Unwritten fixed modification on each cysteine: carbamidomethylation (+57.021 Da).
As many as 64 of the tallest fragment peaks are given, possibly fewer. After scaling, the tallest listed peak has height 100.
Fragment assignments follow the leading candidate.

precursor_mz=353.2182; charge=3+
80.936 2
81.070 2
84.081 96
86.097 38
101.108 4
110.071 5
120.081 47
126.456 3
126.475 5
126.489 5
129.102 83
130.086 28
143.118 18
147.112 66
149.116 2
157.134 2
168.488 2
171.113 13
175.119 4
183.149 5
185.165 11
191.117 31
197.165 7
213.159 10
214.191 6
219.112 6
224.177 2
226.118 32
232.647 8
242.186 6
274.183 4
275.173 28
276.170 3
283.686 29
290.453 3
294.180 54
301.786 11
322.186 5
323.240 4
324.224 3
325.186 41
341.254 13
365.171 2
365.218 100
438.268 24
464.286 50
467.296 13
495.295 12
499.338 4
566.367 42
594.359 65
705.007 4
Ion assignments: {"y1": 147.112, "y2": 294.180, "y3": 365.218, "y4": 464.286, "y4 2+": 232.647, "b2": 242.186, "b3": 341.254, "b4": 438.268, "b5": 495.295, "b6": 594.359, "y1-H2O": 129.102, "y1-NH3": 130.086, "y2-H2O": 276.170, "b2-H2O": 224.177, "b3-H2O": 323.240, "b3-NH3": 324.224, "a1": 101.108, "a2": 214.191, "a5": 467.296, "a6": 566.367, "VA-CO internal": 143.118, "VA internal": 171.113, "LV-CO internal": 185.165, "AF-CO internal": 191.117, "LV internal": 213.159, "AF internal": 219.112, "imm. K-NH3": 84.081, "imm. L/I": 86.097, "imm. F": 120.081}
Peptide call: KLVN[-17.0265]GVVAFK (75%)

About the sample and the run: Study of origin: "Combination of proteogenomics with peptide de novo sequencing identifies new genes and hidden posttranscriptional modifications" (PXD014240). Species: Sordaria macrospora. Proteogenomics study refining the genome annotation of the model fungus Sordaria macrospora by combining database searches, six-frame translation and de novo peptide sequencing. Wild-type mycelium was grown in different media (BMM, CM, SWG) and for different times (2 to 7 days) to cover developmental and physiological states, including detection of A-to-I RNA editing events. The sample: strain: R19027 (wild type); genotype: wild type; genome: PRJNA391581; material: mycelium; time: 7 days; medium: BMM liquid medium; method: trypsin digestion, pH 8. Proteolysis was carried out with trypsin.